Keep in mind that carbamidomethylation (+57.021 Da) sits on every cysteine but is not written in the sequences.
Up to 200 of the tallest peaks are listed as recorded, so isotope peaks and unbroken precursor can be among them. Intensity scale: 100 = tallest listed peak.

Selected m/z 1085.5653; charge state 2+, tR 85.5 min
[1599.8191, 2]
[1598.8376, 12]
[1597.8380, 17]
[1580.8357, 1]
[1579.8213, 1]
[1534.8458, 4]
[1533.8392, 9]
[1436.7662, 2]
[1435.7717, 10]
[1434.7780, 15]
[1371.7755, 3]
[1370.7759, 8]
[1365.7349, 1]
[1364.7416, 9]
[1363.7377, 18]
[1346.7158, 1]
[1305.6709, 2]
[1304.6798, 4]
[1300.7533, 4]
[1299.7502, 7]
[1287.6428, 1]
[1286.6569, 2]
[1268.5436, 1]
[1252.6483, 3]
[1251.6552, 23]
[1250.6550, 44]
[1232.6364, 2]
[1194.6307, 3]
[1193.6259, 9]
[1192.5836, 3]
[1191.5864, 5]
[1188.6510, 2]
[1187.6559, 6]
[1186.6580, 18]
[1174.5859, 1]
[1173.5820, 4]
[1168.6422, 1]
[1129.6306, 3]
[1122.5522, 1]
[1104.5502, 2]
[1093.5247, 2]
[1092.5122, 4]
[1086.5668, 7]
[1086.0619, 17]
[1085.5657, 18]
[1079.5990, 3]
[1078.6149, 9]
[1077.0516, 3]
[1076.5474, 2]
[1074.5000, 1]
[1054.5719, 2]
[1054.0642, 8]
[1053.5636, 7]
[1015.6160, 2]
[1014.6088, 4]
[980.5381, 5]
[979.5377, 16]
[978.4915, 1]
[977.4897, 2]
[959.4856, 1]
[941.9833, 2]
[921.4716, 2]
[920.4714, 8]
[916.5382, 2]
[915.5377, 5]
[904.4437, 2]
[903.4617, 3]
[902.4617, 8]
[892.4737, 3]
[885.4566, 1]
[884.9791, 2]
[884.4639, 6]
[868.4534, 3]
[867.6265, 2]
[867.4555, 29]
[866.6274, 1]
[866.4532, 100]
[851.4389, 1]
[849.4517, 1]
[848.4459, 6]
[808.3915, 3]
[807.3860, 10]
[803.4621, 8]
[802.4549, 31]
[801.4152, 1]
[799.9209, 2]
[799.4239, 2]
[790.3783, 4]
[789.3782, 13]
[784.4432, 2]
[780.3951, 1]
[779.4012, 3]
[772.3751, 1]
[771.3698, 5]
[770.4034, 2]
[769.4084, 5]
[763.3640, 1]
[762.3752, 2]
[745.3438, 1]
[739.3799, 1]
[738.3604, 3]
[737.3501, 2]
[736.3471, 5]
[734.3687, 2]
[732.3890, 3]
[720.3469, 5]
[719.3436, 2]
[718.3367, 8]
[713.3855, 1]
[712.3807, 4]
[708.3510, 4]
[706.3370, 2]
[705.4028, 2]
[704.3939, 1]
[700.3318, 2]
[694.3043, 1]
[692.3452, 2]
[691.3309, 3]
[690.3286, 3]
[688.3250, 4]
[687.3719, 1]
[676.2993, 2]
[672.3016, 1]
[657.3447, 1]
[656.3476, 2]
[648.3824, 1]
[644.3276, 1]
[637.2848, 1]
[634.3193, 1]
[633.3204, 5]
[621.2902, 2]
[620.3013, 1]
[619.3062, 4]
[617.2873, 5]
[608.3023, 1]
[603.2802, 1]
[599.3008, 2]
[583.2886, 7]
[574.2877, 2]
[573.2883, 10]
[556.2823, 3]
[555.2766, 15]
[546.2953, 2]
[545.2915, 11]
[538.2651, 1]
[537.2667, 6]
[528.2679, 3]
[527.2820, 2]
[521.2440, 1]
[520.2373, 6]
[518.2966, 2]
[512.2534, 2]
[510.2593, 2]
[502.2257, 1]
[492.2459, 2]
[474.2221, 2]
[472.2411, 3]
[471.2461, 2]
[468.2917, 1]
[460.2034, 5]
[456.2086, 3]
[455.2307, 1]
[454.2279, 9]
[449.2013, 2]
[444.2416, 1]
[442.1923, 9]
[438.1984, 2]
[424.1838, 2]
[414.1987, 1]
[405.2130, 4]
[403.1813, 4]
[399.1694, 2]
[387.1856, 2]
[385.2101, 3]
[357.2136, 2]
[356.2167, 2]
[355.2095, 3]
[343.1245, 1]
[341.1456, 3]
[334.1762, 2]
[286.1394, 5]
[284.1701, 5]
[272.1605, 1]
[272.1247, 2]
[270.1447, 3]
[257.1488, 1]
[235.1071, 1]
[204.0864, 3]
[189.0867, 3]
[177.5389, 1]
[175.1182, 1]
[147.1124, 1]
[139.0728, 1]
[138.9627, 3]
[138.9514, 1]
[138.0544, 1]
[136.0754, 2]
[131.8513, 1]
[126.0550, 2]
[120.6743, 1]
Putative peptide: TSVDGIYAIGDVIPGPM[+15.9949]LAHK, 0.99
Mods: oxidation on M17
Monoisotopic mass: 2169.1140 Da
Explained intensity: 78%
Protein match: Dihydrolipoyl dehydrogenase (AXG93_2015s1160, A0A176W2X0)
Location: 356-376
Residues the ladder does not order: T1-S2, P16-M17
Assignments: 136.0754: Y immonium; 147.1124: y1+; 189.0867: b2+; 235.1071: internal-YA; 270.1447: b3-H2O+; 272.1247: internal-VDG; 284.1701: y2+; 286.1394: internal-DGI; 334.1762: internal-GIY; 355.2095: y3+; 385.2101: internal-VDGI; 399.1694: internal-PGPM[+15.9949]; 403.1813: b4+; 405.2130: internal-GIYA; 442.1923: b5-H2O+; 449.2013: internal-DGIY; 460.2034: b5+; 468.2917: y4+; 512.2534: internal-PGPM[+15.9949]L; 545.2915: a6+; 546.2953: a6+ iso1; 555.2766: b6-H2O+; 556.2823: b6-H2O+ iso1; 573.2883: b6+; 574.2877: b6+ iso1; 583.2886: internal-PGPM[+15.9949]LA; 648.3824: y6-CH4SO+; 705.4028: y7-CH4SO+; 708.3510: a7+; 712.3807: y6+; 713.3855: y6+ iso1; 718.3367: b7-H2O+; 719.3436: b7-H2O+ iso1; 736.3471: b7+; 737.3501: b7+ iso1; 769.4084: y7+; 789.3782: b8-H2O+; 790.3783: b8-H2O+ iso1; 799.4239: y15++; 799.9209: y15++ iso1; 802.4549: y8-CH4SO+; 803.4621: y8-CH4SO+ iso1; 807.3860: b8+; 808.3915: b8+ iso1; 866.4532: y8+; 867.4555: y8+ iso1; 868.4534: y8+ iso2; 892.4737: a9+; 902.4617: b9-H2O+; 903.4617: b9-H2O+ iso1; 915.5377: y9-CH4SO+; 916.5382: y9-CH4SO+ iso1; 920.4714: b9+; 921.4716: b9+ iso1; 941.9833: y18++; 959.4856: b10-H2O+; 977.4897: b10+; 978.4915: b10+ iso1; 979.5377: y9+; 980.5381: y9+ iso1; 1014.6088: y10-CH4SO+; 1015.6160: y10-CH4SO+ iso1; 1053.5636: parent-CH4SO++; 1054.0642: parent-CH4SO++ iso1; 1054.5719: parent-CH4SO++ iso2; 1074.5000: b11-H2O+; 1076.5474: parent-H2O++; 1077.0516: parent-H2O++ iso1; 1078.6149: y10+; 1085.5657: parent++; 1086.0619: parent++ iso1; 1086.5668: parent++ iso2; 1092.5122: b11+; 1093.5247: b11+ iso1; 1129.6306: y11-CH4SO+; 1173.5820: b12-H2O+; 1174.5859: b12-H2O+ iso1; 1186.6580: y12-CH4SO+; 1187.6559: y12-CH4SO+ iso1; 1188.6510: y12-CH4SO+ iso2; 1191.5864: b12+; 1192.5836: b12+ iso1; 1193.6259: y11+; 1194.6307: y11+ iso1; 1232.6364: y12-H2O+; 1250.6550: y12+; 1251.6552: y12+ iso1; 1252.6483: y12+ iso2; 1286.6569: b13-H2O+; 1304.6798: b13+; 1346.7158: y13-NH3+; 1363.7377: y13+; 1364.7416: y13+ iso1; 1365.7349: y13+ iso2; 1370.7759: y14-CH4SO+; 1371.7755: y14-CH4SO+ iso1; 1434.7780: y14+; 1435.7717: y14+ iso1; 1436.7662: y14+ iso2; 1533.8392: y15-CH4SO+; 1534.8458: y15-CH4SO+ iso1; 1579.8213: y15-H2O+; 1580.8357: y15-H2O+ iso1; 1597.8380: y15+; 1598.8376: y15+ iso1

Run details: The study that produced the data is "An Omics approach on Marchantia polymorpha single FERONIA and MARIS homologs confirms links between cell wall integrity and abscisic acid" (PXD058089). Sample origin: Marchantia polymorpha. Conditions of this sample: run type: fraction series; material: thallus with rhizoids; pooled conditions: Tak-1, Tak-2, Mpfer-1, Mpmri-1; extract: strong cation exchange fractionation; fraction: SCX fraction 6. For digestion, trypsin was used. Spectra were recorded on Q Exactive Plus using HCD fragmentation.